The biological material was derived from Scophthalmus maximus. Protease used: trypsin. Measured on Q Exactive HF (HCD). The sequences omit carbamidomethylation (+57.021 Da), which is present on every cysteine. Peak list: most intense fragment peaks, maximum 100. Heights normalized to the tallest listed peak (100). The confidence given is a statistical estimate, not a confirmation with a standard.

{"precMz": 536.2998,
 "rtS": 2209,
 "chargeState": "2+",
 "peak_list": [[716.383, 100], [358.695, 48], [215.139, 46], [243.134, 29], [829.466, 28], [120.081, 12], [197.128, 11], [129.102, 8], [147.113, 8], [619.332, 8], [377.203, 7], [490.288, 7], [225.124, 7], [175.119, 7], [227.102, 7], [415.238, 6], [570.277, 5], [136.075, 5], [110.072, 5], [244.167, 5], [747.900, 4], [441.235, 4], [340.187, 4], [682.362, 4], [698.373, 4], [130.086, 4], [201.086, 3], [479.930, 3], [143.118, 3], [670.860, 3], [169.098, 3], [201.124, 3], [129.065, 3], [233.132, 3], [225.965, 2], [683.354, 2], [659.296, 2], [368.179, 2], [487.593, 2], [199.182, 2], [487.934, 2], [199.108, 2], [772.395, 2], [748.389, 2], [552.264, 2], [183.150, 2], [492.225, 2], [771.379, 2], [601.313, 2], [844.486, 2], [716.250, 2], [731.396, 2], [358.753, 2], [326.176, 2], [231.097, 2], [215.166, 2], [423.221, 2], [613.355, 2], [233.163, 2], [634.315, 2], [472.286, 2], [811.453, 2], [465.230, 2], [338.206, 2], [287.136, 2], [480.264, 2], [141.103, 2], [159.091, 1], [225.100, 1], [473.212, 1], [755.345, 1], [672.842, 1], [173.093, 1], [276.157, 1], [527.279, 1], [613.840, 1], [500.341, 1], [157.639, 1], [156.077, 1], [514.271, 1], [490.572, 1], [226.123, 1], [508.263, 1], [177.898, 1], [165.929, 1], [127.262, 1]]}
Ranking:
#1 EILPELTEK, probability 99%
Mods: none; Elemental formula: C48H82N10O17; Monoisotopic mass: 1070.5859 Da; Matched intensity: 69%; Backbone bonds with an ion: 7 of 8; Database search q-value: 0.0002
Peak identities:
- y1-18, 129.102
- y1-17, 130.086
- y1, 147.113
- int. PE-28, 199.108
- a2, 215.139
- b2-18, 225.124
- int. PE, 227.102
- int. TE, 231.097
- b2, 243.134
- y2, 276.157
- b3-18, 338.206
- int. LPE, 340.187
- y6(2+), 358.695
- y3, 377.203
- y7(2+), 415.238
- int. PELT, 441.235
- y4, 490.288
- int. PELTE, 570.277
- y5, 619.332
- y6-18, 698.373
- y6, 716.383
- y7-18, 811.453
- y7, 829.466